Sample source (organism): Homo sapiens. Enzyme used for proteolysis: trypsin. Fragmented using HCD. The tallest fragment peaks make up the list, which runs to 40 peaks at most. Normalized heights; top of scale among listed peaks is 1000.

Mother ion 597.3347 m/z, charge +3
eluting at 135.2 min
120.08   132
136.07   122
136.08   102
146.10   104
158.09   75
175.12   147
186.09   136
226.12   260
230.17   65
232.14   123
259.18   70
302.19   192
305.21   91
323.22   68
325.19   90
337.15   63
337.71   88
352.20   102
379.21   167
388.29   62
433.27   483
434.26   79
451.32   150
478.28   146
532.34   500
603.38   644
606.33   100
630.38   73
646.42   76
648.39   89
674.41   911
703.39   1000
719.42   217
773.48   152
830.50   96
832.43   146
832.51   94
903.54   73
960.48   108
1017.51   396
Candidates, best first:
#1 [TMTpro]-QVAAVGQEPQVFGR	secure
Modified residues: a TMTpro tag on the N-terminus
Chemical formula: C73[13C]7H129N21[15N]2O23
Theoretical neutral mass: 1788.9807 Da
Backbone bonds with an ion: 13 of 13
Protein match: Antigen peptide transporter 1 (TAP1, Q03518)
Protein's organism: Homo sapiens
Precursor neutral mass: 1788.982 Da
Peak labels:
120.08	immonium F
158.09	y1-NH3
175.12	y1
186.09	int(GQ)
226.12	int(PQ)
232.14	y2
305.21	whole tag
325.19	int(PQV)
352.20	y6++
379.21	y3
433.27	b1
478.28	y4
532.34	b2
603.38	b3
606.33	y5
646.42	a4
674.41	b4
703.39	y6
773.48	b5
830.50	b6
832.43	y7
960.48	y8
1017.51	y9